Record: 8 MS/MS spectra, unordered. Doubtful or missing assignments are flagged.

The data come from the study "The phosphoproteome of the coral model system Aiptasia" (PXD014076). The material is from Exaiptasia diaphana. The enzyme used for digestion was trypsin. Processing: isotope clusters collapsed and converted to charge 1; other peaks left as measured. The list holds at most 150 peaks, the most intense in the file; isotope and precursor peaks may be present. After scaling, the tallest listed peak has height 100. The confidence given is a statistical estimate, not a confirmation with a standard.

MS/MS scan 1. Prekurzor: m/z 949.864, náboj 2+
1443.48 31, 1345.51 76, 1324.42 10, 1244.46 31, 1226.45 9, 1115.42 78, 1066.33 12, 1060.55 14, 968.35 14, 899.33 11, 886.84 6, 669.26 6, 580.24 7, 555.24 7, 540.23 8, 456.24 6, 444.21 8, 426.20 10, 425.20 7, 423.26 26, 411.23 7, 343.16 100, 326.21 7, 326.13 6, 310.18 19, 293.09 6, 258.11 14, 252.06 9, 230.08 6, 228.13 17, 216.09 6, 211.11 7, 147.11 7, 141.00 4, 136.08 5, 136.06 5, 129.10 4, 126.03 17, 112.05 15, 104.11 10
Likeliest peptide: INDLTEFS(ph)DDEDDYK (0.99)
Monoisotopic mass: 1897.7143 Da | Cleavages seen: 9 of 14 | Protein: PH domain-containing protein (A0A913YQR5) | Measured neutral mass: 1897.713 Da
Marked peaks: 343.16 [b3+]; 1345.51 [y11-H3PO4+]; 1443.48 [y11+]; 1244.46 [y10-H3PO4+]; 310.18 [y2+]; 228.13 [b2+]; 968.35 [y8-H3PO4+]; 1066.33 [y8+]; 899.33 [y7+]; 1324.42 [y10-H2O+]; 444.21 [int NDLT]; 540.23 [y4+]; 147.11 [y1+]; 425.20 [y3+]; 211.11 [b2-NH3+]; 326.13 [b3-NH3+]; 456.24 [b4+]; 230.08 [int ND]; 136.08 [imm. Y]; 129.10 [y1-H2O+]

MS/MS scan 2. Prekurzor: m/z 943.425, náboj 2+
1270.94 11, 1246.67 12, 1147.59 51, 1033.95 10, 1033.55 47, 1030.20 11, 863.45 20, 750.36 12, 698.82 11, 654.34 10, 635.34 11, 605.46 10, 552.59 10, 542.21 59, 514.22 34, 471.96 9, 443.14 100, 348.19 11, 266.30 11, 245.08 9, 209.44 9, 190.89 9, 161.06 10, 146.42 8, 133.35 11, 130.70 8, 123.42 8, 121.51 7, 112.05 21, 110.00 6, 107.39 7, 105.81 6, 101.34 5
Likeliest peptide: (ac)-S(ph)ESDVVNGLIDSSLSNK (0.55); (ac)-SES(ph)DVVNGLIDSSLSNK (0.40)
The doubt is over which residue is modified.
Measured neutral mass: 1884.835 Da
Marked peaks under the best match: 443.14 [b4-H3PO4+]; 542.21 [b5-H3PO4+]; 1147.59 [y11+]; 1033.55 [y10+]; 863.45 [y8+]; 1246.67 [y12+]; 750.36 [y7+]; 635.34 [y6+]; 348.19 [y3+]

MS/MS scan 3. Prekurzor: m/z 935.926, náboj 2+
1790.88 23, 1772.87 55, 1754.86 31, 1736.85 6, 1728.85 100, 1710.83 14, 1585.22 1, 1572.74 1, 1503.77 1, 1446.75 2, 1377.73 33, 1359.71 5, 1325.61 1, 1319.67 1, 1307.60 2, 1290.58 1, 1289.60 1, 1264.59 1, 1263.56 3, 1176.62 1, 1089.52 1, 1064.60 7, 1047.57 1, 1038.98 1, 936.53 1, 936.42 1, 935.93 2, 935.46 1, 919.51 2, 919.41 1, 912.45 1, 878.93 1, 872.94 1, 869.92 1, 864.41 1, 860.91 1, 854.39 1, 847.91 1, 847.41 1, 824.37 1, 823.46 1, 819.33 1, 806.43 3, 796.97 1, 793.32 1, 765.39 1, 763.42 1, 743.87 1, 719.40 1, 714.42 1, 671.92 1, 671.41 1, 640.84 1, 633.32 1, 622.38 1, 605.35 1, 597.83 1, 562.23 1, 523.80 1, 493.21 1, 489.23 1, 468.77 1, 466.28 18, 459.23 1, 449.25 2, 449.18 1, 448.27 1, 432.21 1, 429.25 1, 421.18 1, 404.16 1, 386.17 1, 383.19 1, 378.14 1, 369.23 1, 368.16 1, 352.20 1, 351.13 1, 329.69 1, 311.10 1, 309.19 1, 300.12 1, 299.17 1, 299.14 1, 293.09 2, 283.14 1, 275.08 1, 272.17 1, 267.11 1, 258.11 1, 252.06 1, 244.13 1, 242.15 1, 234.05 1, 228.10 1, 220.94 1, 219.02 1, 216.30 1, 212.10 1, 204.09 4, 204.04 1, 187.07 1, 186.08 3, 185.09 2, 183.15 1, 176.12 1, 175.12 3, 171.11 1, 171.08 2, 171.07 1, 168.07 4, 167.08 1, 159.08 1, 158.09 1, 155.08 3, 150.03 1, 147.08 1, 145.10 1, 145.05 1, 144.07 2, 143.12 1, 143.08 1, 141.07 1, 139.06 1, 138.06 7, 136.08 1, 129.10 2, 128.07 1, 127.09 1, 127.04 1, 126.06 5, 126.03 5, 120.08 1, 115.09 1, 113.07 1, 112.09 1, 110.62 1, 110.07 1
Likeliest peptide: (pyro)-QNTS(ph)PSEQLSNRPPPR (0.80); (pyro)-QNTSPS(ph)EQLSNRPPPR (0.05)
The doubt is over which residue is modified.
Measured neutral mass: 1869.837 Da
Marked peaks under the best match: 1377.73 [y12+]; 466.28 [y4+]; 1064.60 [y9+]; 1359.71 [y12-H2O+]; 806.43 [y7-NH3+]; 175.12 [y1+]; 935.93 [parent++]; 449.25 [y4-NH3+]; 1446.75 [y13-H3PO4+]; 919.51 [y8-NH3+]; 1307.60 [b12-H3PO4+]; 369.23 [y3+]; 1047.57 [y9-NH3+]; 823.46 [y7+]; 719.40 [y6-NH3+]; 605.35 [y5-NH3+]; 1176.62 [y10-NH3+]; 448.27 [y4-H2O+]; 272.17 [y2+]; 936.42 [parent++ M+1]; 352.20 [y3-NH3+]; 622.38 [y5+]; 523.80 [y9-H2O++]; 468.77 [y8++]; 299.14 [a3+]; 112.09 [imm. R-NH3]; 640.84 [y11++]; 493.21 [b5-H3PO4+]; 158.09 [y1-NH3+]; 176.12 [y1+ M+1]

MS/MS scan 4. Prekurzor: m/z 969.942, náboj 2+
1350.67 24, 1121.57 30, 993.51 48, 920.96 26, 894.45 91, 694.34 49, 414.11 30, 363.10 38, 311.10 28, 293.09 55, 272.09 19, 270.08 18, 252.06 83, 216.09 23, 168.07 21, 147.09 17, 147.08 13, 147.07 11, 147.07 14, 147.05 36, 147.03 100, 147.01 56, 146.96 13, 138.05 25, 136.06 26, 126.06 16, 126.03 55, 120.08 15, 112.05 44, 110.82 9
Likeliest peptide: SC(cam)DLNNNGAVSLGEWFR (0.90)
Monoisotopic mass: 1937.8690 Da | Cleavages seen: 5 of 16 | Protein: EF-hand domain-containing protein (A0A913YYZ9) | Measured neutral mass: 1937.869 Da
Marked peaks: 894.45 [y7+]; 694.34 [y5+]; 993.51 [y8+]; 363.10 [b3+]; 1121.57 [y10+]; 120.08 [imm. F]

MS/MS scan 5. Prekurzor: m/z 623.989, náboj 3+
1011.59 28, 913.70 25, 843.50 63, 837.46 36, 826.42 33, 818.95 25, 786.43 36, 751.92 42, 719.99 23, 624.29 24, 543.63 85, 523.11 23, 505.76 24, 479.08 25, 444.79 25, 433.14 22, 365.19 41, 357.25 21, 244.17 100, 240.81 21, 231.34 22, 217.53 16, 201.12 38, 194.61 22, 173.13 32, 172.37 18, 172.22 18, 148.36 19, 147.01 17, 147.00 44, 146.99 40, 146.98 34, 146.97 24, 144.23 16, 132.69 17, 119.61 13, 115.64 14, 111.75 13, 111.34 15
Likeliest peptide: VTS(ph)PSGLHPAPEFILPK (0.85)
Monoisotopic mass: 1868.9438 Da | Cleavages seen: 6 of 16 | Protein: Uncharacterized protein (A0A913X425) | Measured neutral mass: 1868.945 Da
Marked peaks: 244.17 [y2+]; 843.50 [y7+]; 751.92 [y14++]; 201.12 [b2+]; 786.43 [y15-H3PO4++]; 826.42 [y15-H2O++]; 173.13 [a2+]; 1011.59 [y9+]; 357.25 [y3+]

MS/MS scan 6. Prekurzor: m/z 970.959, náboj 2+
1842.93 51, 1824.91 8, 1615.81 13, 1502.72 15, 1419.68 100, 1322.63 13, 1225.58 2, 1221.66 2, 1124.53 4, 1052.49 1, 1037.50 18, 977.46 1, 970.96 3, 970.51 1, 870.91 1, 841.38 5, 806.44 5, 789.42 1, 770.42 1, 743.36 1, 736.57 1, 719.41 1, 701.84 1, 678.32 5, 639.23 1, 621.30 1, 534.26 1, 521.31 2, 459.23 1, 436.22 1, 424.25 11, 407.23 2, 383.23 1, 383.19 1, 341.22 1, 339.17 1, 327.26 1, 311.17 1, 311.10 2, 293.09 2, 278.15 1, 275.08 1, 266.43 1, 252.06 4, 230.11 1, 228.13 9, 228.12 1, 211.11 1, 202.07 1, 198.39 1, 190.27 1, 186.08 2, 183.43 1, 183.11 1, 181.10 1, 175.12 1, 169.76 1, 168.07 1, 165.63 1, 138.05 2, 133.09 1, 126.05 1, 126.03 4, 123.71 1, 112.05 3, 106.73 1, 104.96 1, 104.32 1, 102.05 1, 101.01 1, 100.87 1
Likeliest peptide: LNIT(ph)PPTSPVYGSGGASSR (0.99)
Monoisotopic mass: 1939.9041 Da | Cleavages seen: 12 of 18 | Protein: Lamin (A0A913XHC1) | Measured neutral mass: 1939.903 Da
Marked peaks: 1419.68 [y15+]; 1037.50 [y11+]; 1502.72 [y16-H3PO4+]; 1615.81 [y17-H3PO4+]; 1322.63 [y14+]; 424.25 [b4-H3PO4+]; 228.13 [b2+]; 678.32 [y8+]; 806.44 [b8-H3PO4+]; 841.38 [y9+]; 1124.53 [y12+]; 970.96 [parent++]; 1225.58 [y13+]; 521.31 [b5-H3PO4+]; 459.23 [y5-H2O+]; 719.41 [b7-H3PO4+]; 534.26 [y6+]; 621.30 [y7+]; 211.11 [b2-NH3+]; 383.19 [int PPTS]; 341.22 [b3+]; 175.12 [y1+]

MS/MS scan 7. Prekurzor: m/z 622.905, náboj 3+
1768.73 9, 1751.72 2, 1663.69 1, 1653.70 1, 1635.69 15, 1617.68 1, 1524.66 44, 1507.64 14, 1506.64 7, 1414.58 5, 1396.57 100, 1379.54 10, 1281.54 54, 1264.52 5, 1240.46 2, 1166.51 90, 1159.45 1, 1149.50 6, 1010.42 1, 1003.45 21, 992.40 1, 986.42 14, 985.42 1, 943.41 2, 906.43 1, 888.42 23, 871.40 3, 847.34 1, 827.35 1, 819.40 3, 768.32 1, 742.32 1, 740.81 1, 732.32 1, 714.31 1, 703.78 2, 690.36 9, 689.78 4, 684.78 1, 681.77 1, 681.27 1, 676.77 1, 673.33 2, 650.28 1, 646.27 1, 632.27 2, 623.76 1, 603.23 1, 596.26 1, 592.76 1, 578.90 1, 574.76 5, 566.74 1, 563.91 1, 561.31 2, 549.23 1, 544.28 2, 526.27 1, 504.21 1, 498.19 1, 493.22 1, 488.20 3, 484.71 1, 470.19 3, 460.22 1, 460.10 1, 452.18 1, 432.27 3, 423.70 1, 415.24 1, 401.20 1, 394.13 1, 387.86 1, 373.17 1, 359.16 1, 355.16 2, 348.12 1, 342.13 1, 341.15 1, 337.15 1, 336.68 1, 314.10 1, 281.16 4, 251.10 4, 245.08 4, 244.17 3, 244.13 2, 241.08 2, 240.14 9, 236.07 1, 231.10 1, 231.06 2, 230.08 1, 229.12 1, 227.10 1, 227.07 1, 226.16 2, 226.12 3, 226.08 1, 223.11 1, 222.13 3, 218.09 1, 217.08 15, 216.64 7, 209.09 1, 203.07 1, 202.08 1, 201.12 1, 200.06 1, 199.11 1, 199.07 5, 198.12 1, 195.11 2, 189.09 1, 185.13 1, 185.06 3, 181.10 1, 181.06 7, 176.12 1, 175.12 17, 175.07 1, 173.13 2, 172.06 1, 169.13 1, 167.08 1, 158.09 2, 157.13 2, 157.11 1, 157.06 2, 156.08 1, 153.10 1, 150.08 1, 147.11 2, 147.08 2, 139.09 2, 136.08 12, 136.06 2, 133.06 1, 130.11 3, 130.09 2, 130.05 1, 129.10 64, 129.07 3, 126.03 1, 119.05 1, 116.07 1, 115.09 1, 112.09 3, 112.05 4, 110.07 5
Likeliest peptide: DEKDDYDS(ph)EEETRR (0.90); DEKDDY(ph)DSEEETRR (0.05)
The doubt is over which residue is modified.
Monoisotopic mass: 1865.6953 Da | Cleavages seen: 9 of 13 | Measured neutral mass: 1865.693 Da
Marked peaks under the best match: 1396.57 [y11-H3PO4+]; 1166.51 [y9-H3PO4+]; 1281.54 [y10-H3PO4+]; 1524.66 [y12-H3PO4+]; 888.42 [y7-H3PO4+]; 1003.45 [y8-H3PO4+]; 175.12 [y1+]; 217.08 [a2+]; 136.08 [imm. Y]; 690.36 [y5+]; 216.64 [y3++]; 245.08 [b2+]; 281.16 [y4++]; 819.40 [y6+]; 432.27 [y3+]; 488.20 [b4+]; 470.19 [b4-H2O+]; 112.09 [imm. R-NH3]; 673.33 [y5-NH3+]; 355.16 [b3-H2O+]; 544.28 [y4-NH3+]; 561.31 [y4+]; 244.13 [int KD]; 231.06 [int DD]; 158.09 [y1-NH3+]; 415.24 [y3-NH3+]; 373.17 [b3+]; 1653.70 [y13-H3PO4+]; 394.13 [int DDY]; 401.20 [y6-H2O++]; 203.07 [int DD-CO]; 359.16 [int KDD]; 176.12 [y1+ M+1]; 603.23 [b5+]; 218.09 [a2+ M+1]; 336.68 [y5-H2O++]; 227.07 [b2-H2O+]; 827.35 [y13-H3PO4++]; 157.11 [y1-H2O+]; 231.10 [int ET]

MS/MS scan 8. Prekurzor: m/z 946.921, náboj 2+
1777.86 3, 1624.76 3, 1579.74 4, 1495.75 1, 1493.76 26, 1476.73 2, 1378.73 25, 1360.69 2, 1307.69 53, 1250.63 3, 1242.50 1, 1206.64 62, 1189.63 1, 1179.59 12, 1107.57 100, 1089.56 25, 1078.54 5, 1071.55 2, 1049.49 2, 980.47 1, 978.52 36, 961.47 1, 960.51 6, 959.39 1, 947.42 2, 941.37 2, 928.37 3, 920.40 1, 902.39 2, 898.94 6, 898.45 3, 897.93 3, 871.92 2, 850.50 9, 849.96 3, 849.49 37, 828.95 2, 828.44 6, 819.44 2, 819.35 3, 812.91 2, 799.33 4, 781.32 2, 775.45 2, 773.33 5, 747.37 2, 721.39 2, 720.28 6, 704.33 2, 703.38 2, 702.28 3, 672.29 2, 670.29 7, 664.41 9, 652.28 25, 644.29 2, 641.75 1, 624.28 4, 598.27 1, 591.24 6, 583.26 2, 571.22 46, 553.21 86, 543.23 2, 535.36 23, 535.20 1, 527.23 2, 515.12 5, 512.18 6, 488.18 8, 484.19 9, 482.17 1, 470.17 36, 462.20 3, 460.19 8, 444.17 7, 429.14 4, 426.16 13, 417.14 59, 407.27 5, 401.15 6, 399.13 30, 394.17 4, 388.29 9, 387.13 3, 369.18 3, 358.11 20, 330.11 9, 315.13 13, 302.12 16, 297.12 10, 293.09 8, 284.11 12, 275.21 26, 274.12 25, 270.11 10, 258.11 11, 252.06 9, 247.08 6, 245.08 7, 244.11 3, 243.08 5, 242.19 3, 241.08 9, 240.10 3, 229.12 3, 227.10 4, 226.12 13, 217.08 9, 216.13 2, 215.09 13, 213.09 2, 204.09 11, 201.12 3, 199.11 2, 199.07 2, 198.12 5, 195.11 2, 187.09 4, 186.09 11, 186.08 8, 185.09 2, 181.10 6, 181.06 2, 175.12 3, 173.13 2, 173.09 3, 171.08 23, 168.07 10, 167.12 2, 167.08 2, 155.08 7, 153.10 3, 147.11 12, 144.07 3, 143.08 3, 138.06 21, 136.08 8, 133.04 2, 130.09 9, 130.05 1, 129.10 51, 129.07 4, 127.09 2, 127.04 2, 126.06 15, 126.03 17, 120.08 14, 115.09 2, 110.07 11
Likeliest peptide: S(ph)TMDATVEEGQEFIKK (0.90); ST(ph)MDATVEEGQEFIKK (0.10)
The doubt is over which residue is modified.
Monoisotopic mass: 1891.8275 Da | Cleavages seen: 12 of 15 | Protein: Uncharacterized protein (A0A913X9C8) | Measured neutral mass: 1891.827 Da
Marked peaks under the best match: 1107.57 [y9+]; 1206.64 [y10+]; 417.14 [b4-H3PO4+]; 1307.69 [y11+]; 129.10 [y1-H2O+]; 849.49 [y7+]; 978.52 [y8+]; 1493.76 [y13+]; 275.21 [y2+]; 1089.56 [y9-H2O+]; 1378.73 [y12+]; 535.36 [y4+]; 171.08 [b2-H3PO4+]; 302.12 [b3-H3PO4+]; 120.08 [imm. F]; 315.13 [int EGQ]; 147.11 [y1+]; 186.09 [int GQ]; 258.11 [int QE]; 297.12 [int EGQ-H2O]; 664.41 [y5+]; 850.50 [y7+ M+1]; 388.29 [y3+]; 130.09 [y1-NH3+]; 488.18 [b5-H3PO4+]; 444.17 [int EEGQ]; 155.08 [int AT-H2O]; 960.51 [y8-H2O+]; 247.08 [int MD]; 898.94 [parent-H3PO4++ M+2]; 515.12 [b4+]; 187.09 [int GQ M+1]; 897.93 [parent-H3PO4++]; 229.12 [int VE]; 173.09 [int AT]; 242.19 [int IK]; 462.20 [int GQEF]; 898.45 [parent-H3PO4++ M+1]; 201.12 [int TV]; 240.10 [int QE-H2O]; 1476.73 [y13-NH3+]; 747.37 [y13++]; 173.13 [int TV-CO]